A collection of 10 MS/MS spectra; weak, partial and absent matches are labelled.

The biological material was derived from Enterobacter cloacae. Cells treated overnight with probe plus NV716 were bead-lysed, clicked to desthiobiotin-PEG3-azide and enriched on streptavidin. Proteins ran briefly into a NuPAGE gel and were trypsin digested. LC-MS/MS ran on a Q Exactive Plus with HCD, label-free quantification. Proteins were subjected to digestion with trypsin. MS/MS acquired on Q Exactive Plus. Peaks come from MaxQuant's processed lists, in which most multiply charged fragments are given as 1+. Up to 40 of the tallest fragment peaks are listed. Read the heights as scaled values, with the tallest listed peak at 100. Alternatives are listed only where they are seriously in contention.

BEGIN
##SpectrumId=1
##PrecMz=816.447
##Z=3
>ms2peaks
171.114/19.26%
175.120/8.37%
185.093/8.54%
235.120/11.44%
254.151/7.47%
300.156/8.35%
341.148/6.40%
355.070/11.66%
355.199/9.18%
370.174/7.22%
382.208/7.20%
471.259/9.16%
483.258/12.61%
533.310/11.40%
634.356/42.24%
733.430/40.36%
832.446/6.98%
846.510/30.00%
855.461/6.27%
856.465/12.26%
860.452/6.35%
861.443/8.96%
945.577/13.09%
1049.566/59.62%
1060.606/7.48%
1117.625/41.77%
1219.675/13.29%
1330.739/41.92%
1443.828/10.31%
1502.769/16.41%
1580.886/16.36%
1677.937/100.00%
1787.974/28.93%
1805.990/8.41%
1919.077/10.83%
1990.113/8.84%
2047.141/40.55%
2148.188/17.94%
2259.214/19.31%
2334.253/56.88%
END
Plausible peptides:
1) IGTT[+27.9949]GAIQPHINVGDVLVTTASVR (0.30)
2) IGT[+27.9949]TGAIQPHINVGDVLVTTASVR (0.25)
Positional isomers that this scan does not fully resolve.
Observed mass: 2446.319 Da
Peak annotations for the first candidate: 1677.937 (y16); 2334.253 (y23); 634.356 (y6); 1330.739 (y13); 1117.625 (y11); 2047.141 (y20); 733.430 (y7); 846.510 (y8); 1787.974 (y17-H2O); 2259.214 (y22-H2O); 171.114 (b2); 1502.769 (b15); 1580.886 (y15); 945.577 (y9); 235.120 (int PH); 533.310 (y5); 1919.077 (y18); 1443.828 (y14); 1990.113 (y19); 1805.990 (y17); 175.120 (y1); 1060.606 (y10); 254.151 (b3-H2O)

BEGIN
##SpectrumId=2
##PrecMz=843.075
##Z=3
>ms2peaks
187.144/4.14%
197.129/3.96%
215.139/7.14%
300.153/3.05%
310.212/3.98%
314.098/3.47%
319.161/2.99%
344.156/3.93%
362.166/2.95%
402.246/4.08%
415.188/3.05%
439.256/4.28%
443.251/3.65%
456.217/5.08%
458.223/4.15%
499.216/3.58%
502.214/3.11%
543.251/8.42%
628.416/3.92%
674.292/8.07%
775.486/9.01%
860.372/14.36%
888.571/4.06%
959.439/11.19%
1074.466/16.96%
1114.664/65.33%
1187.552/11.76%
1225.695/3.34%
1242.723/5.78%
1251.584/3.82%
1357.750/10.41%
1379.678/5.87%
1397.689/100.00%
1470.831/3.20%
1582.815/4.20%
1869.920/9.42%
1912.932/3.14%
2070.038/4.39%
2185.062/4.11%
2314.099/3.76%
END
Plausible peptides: unidentified
Observed mass: 2526.203 Da

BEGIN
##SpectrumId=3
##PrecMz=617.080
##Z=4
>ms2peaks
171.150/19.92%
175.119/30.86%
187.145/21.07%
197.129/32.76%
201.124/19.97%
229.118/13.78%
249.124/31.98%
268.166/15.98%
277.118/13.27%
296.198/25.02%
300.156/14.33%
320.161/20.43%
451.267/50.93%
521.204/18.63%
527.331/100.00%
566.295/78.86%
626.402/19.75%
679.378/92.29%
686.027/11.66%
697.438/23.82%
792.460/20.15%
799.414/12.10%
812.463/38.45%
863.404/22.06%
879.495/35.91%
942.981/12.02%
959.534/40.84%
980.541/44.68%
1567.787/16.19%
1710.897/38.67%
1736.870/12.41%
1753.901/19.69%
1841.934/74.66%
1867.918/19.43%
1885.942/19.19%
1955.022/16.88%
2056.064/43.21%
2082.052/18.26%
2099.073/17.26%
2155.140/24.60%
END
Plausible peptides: no peptide assigned
Observed mass: 2464.291 Da

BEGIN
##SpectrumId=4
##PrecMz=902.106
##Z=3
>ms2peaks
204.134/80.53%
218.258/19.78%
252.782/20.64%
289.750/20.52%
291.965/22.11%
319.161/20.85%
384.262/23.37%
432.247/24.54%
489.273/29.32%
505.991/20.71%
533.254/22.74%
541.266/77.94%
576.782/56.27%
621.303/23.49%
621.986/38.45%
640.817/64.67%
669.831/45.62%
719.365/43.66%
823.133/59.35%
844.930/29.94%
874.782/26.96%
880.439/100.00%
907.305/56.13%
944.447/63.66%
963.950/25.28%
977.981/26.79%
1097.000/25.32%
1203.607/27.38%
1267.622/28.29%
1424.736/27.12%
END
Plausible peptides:
1) KGVVAC[+57.0215]SAGNHAQGVSLSC[+57.0215]AM[+15.9949]LGIDGK as its M+1 isotope (0.90)
Observed mass: 2703.296 Da (M+1 peak)
Peak annotations: 880.439 (y17 2+); 204.134 (y2); 541.266 (b11 2+); 640.817 (b13 2+); 944.447 (b10); 576.782 (b12 2+); 489.273 (y5); 1267.622 (y12); 1203.607 (y12-CH4SO); 977.981 (b20 2+); 432.247 (y4); 384.262 (b4); 319.161 (y3)

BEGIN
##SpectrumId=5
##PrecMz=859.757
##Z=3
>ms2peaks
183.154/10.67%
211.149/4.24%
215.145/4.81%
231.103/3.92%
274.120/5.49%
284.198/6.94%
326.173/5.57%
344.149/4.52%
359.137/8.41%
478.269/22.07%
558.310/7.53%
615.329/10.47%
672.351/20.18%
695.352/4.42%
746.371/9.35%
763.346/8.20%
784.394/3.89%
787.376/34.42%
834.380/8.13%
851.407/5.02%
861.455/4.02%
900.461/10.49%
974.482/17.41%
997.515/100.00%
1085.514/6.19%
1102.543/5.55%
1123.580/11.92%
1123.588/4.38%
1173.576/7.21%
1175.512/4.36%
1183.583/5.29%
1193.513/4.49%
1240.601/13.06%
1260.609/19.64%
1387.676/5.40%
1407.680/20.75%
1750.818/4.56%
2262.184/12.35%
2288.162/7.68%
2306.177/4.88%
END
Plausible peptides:
1) GLLTEAELDDIFSAQN[+0.9840]LMHPAYK (0.85)
Observed mass: 2576.249 Da
Peak annotations: 478.269 (y4); 1407.680 (y12); 1260.609 (y11); 974.482 (y8); 615.329 (y5); 746.371 (y6); 1173.576 (y10); 284.198 (b3); 1085.514 (y9-NH3); 1102.543 (y9); 1750.818 (y15); 344.149 (int LDD)

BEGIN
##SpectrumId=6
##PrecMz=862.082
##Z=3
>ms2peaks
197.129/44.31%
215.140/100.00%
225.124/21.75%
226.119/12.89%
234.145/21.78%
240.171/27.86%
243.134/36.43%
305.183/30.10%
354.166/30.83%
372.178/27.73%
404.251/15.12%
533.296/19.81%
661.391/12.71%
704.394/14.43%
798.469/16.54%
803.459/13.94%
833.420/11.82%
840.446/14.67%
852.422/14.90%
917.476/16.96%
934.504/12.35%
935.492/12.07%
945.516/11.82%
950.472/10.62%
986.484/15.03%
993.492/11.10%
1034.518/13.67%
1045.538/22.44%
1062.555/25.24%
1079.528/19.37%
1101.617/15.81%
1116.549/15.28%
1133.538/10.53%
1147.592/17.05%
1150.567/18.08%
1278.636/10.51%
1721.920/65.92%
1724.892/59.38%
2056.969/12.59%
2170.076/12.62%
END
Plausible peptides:
1) EIELEDKFENM[+15.9949]GAQMVK[+43.0058]EVASK (0.90)
Observed mass: 2583.224 Da
Peak annotations: 215.140 (a2); 243.134 (b2); 354.166 (b3-H2O); 305.183 (y3); 372.178 (b3); 1062.555 (y9); 1045.538 (y9-NH3); 234.145 (y2); 225.124 (b2-H2O); 533.296 (y5); 917.476 (y8-NH3); 404.251 (y4); 986.484 (b8-H2O); 704.394 (y6); 803.459 (y7); 934.504 (y8); 1133.538 (b9)

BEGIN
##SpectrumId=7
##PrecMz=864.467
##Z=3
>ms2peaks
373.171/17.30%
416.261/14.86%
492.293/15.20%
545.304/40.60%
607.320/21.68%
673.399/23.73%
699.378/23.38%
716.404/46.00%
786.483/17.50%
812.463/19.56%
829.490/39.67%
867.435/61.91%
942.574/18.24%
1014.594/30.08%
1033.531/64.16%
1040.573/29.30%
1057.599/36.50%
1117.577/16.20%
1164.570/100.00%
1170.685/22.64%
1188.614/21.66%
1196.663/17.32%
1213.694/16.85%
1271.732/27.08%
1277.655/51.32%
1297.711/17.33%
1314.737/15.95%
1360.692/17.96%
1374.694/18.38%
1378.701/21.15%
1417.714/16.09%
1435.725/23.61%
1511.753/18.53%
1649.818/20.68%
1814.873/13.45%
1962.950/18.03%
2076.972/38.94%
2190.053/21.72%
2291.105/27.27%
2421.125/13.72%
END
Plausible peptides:
1) IQVEHPVTEMITGVDLIK[+43.0058]EQLR (0.90)
Observed mass: 2590.379 Da
Peak annotations: 1164.570 (b10); 1033.531 (b9); 1277.655 (b11); 716.404 (y5); 545.304 (y4); 829.490 (y6); 1057.599 (y8); 1040.573 (y8-NH3); 1435.725 (b13); 699.378 (y5-NH3); 607.320 (b5); 1378.701 (b12); 1649.818 (b15); 812.463 (y6-NH3); 942.574 (y7); 1360.692 (b12-H2O); 1297.711 (y11-NH3); 1196.663 (y10-NH3); 373.171 (int TGVD); 1213.694 (y10); 1117.577 (y19-NH3 2+); 1417.714 (b13-H2O); 1314.737 (y11); 416.261 (y3)

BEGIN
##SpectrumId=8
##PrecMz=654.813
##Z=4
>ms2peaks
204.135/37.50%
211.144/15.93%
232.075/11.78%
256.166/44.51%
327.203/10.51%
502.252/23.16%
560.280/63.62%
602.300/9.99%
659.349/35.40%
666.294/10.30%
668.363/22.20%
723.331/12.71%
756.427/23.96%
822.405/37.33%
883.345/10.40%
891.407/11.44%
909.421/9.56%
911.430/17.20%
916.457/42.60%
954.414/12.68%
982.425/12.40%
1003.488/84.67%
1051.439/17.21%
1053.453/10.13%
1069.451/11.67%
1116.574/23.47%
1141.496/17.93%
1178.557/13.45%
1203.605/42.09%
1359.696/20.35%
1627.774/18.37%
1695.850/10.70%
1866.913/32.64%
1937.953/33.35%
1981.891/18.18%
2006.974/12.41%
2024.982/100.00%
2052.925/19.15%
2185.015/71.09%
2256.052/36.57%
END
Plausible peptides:
1) GVVAC[+57.0215]SAGNHAQGVSLSC[+57.0215]AM[+57.0215]LGIDGK (0.25)
2) GVVAC[+57.0215]SAGNH[+57.0215]AQGVSLSC[+57.0215]AMLGIDGK (0.05)
3) GVVAC[+57.0215]SAGNHAQGVSLSC[+57.0215]AMLGID[+57.0215]GK (0.05)
Positional isomers that this scan does not fully resolve.
Observed mass: 2615.223 Da
Peak annotations for the first candidate: 2024.982 (y20-H2O); 1003.488 (y9-H2O); 2185.015 (b22); 256.166 (b3); 1203.605 (y11-H2O); 204.135 (y2); 327.203 (b4); 602.300 (y11-H2O 2+)

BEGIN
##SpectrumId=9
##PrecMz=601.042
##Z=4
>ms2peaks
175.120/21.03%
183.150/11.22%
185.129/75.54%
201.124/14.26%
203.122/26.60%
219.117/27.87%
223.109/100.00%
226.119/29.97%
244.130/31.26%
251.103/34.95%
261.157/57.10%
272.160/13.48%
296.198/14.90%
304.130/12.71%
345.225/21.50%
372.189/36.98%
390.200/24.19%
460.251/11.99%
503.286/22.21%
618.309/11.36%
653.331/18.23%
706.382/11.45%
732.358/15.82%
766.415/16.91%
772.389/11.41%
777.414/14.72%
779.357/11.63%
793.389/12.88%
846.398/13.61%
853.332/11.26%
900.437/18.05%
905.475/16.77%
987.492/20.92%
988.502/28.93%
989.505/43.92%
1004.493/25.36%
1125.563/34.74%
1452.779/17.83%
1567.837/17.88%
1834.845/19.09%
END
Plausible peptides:
1) LASYLDKVQALEEANNDLENK, carrying an aluminium ion in place of three protons (+23.958 Da) at an undetermined site (0.40)
Observed mass: 2400.139 Da
Peak annotations: 185.129 (b2); 261.157 (y2); 372.189 (y3-H2O); 244.130 (y2-NH3); 390.200 (y3); 503.286 (y4); 732.358 (y6); 846.398 (y7); 272.160 (b3); 618.309 (y5)

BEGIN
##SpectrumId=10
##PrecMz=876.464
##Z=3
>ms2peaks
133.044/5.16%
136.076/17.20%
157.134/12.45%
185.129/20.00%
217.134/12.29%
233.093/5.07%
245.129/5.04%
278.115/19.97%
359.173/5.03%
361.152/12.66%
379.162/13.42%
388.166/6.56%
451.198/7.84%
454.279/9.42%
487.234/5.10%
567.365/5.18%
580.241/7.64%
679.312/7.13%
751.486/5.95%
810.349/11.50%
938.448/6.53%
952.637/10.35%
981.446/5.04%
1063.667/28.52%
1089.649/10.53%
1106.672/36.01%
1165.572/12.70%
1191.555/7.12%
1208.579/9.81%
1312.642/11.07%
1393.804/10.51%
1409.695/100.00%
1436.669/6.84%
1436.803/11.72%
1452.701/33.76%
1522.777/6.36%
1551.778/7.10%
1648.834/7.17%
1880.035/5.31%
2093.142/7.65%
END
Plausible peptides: unknown
Observed mass: 2626.370 Da